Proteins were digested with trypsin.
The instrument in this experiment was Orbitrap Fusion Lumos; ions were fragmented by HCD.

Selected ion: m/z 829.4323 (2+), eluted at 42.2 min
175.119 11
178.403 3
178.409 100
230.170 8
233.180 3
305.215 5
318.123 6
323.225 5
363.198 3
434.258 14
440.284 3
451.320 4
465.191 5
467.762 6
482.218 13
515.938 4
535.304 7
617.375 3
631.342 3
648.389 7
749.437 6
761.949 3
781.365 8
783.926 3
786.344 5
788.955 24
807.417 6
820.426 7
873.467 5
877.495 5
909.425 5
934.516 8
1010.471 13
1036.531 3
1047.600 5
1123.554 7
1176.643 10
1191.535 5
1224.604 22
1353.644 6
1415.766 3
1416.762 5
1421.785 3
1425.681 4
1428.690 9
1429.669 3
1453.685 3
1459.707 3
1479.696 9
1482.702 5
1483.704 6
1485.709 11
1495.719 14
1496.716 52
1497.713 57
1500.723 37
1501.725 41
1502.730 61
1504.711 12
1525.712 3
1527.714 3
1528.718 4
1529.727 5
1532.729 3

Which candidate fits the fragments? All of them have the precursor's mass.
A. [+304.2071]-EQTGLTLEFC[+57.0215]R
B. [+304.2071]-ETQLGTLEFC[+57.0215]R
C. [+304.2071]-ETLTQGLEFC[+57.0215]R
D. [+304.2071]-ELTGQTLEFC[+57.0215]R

C, peptide [+304.2071]-ETLTQGLEFC[+57.0215]R. Matched b and y ion counts: 7 for A, 9 for B, 15 for C and 9 for D.

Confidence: 99%
Interpreted peaks: [(1224.604, "y10"), (434.258, "b1"), (1010.471, "y8"), (482.218, "y3"), (175.119, "y1"), (1176.643, "b8"), (934.516, "b6"), (781.365, "y6"), (648.389, "b3"), (820.426, "precursor-H2O++"), (535.304, "b2"), (1123.554, "y9"), (749.437, "b4"), (318.123, "y2-NH3"), (909.425, "y7"), (1047.600, "b7"), (305.215, "intact tag"), (877.495, "b5"), (465.191, "y3-NH3")]